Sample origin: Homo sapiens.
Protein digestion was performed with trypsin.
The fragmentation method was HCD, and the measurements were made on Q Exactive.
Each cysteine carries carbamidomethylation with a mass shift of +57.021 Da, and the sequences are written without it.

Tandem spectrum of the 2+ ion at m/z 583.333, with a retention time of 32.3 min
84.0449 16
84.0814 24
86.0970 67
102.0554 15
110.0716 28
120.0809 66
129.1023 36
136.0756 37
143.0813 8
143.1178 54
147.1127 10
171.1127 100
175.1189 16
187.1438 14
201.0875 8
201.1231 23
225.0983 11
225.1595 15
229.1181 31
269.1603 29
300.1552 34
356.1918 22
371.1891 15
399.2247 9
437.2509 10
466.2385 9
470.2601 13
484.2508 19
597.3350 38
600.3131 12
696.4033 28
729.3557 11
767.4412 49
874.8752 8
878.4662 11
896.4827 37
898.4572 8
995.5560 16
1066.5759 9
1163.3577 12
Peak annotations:
- 269.1603: y2
- 356.1918: y3
- 484.2508: y4
- 597.3350: y5
- 696.4033: y6
- 767.4412: y7
- 896.4827: y8
- 995.5560: y9
- 171.1127: b2
- 399.2247: b4
- 470.2601: b5
- 466.2385: y4-H2O
- 878.4662: y8-H2O
- 143.1178: a2
- 201.0875: internal EA
- 201.1231: internal VE-CO
- 225.0983: internal SH
- 229.1181: internal VE
- 300.1552: internal AVE
- 371.1891: internal AVEA
- 84.0449: Imm-E-H2O
- 86.0970: Imm-L/I
- 102.0554: Imm-E
- 110.0716: Imm-H
Best candidate: VAVEAVIQSHL, very strong, 99%
Calculated mass: 1164.6503 Da | Intensity explained: 70% | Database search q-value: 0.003 | From protein: Partner and localizer of BRCA2 (PALB2, Q86YC2) | Species: Homo sapiens | Precursor neutral mass: 1164.651 Da | Termini: one end was not made by the enzyme